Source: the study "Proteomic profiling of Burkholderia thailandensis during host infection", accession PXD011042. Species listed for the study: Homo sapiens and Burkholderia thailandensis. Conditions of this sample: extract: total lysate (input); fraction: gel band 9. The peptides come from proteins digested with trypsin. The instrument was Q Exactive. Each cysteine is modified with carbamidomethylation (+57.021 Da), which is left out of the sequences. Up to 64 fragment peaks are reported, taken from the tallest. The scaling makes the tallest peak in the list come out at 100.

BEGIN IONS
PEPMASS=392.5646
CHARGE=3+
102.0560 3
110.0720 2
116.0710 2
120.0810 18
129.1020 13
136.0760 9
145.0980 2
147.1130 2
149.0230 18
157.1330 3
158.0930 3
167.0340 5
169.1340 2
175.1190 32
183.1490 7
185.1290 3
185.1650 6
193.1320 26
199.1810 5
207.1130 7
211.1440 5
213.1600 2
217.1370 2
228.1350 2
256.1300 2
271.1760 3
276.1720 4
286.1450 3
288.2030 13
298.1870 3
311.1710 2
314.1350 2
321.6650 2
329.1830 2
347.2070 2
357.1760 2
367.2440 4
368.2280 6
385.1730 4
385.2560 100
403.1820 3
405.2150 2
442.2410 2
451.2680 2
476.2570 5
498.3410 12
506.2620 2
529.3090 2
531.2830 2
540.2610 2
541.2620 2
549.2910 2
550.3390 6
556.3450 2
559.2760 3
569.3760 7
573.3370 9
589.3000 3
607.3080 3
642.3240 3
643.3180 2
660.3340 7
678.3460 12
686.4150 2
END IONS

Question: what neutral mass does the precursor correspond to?
1174.672 Da, where the mass equals 3 times (m/z − 1.00728).

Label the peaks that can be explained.
y1 175.1190
y2 288.2030
y3 385.2560
y3²⁺ 193.1320
y4 498.3410
y5 569.3760
b2 276.1720
b3 405.2150
b4 506.2620
b5 607.3080
b6 678.3460
y1-NH3 158.0930
y2-NH3 271.1760
y3-H2O 367.2440
y3-NH3 368.2280
b5-H2O 589.3000
b6-H2O 660.3340
int AL-CO 157.1330
int LP-CO 183.1490
int AL 185.1290
int LP 211.1440
int ETTA 403.1820
Imm-E 102.0560
Imm-F 120.0810

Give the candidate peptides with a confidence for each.
FKETTALPIR [confident]